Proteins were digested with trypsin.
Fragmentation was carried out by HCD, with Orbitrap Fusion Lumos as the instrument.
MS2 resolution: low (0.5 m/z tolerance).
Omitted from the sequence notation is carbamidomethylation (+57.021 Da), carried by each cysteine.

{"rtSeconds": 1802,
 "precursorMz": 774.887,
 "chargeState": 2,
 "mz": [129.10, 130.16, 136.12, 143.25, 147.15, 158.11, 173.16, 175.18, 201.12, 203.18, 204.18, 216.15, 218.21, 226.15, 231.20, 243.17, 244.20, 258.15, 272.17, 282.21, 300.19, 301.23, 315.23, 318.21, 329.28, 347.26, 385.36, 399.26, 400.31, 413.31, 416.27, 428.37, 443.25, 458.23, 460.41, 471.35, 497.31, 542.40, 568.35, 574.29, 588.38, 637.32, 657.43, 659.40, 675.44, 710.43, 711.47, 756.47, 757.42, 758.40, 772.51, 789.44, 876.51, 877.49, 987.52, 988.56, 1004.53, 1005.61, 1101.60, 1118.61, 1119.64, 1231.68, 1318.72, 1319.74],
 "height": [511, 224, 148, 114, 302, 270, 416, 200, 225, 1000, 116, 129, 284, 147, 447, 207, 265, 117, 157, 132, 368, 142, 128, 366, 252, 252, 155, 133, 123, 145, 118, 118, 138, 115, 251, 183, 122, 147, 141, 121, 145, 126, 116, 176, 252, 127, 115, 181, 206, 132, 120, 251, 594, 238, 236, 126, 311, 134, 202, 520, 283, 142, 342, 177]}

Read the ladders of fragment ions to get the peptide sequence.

Precursor (2+) at m/z 774.887: neutral mass 1547.759 Da.

For the y series, read from the C-terminus and start from water plus a proton (19.018):
y1 147.15: +128.13 = K/Q
y2 218.21: +71.06 = A
y3 347.26: +129.05 = E
y4 460.41: +113.15 = L/I
y5 588.38: +127.97 = K/Q
y6 675.44: +87.06 = S
y7 789.44: +114.00 = N
y8 876.51: +87.07 = S
y9 1004.53: +128.02 = K/Q
y10 1118.61: +114.08 = N
y11 1231.68: +113.07 = L/I
y12 1318.72: +87.04 = S
Subtract the last y ion from the whole peptide (MH+): 230.05 = a gap, perhaps D + D, or E + T, or M + V

b ions read from the N-terminal end; the starting point is a proton (1.007):
b2 231.20: +230.19 = a gap, perhaps D + D, or E + T, or M + V
b3 318.21: +87.01 = S

Together the steps give <230.19>SLN(K/Q)SNS(K/Q)LEA(K/Q), with each open stretch written as its mass. Each L may be isoleucine.

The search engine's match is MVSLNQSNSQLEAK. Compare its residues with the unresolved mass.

230.19: MV, 230.109 by calculation
Total: 1547.761 Da calculated, 1547.759 Da from the precursor.

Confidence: firm
Identified fragments: [(147.15, "y1"), (218.21, "y2"), (347.26, "y3"), (460.41, "y4"), (588.38, "y5"), (675.44, "y6"), (789.44, "y7"), (876.51, "y8"), (1004.53, "y9"), (1118.61, "y10"), (1231.68, "y11"), (1318.72, "y12"), (231.20, "b2"), (318.21, "b3"), (129.10, "y1-18"), (329.28, "y3-18"), (657.43, "y6-18"), (987.52, "y9-17"), (1101.60, "y10-17"), (300.19, "b3-18"), (413.31, "b4-18"), (203.18, "a2"), (877.49, "y8 iso1"), (988.56, "y9-17 iso1"), (1005.61, "y9 iso1"), (1119.64, "y10 iso1"), (1319.74, "y12 iso1")]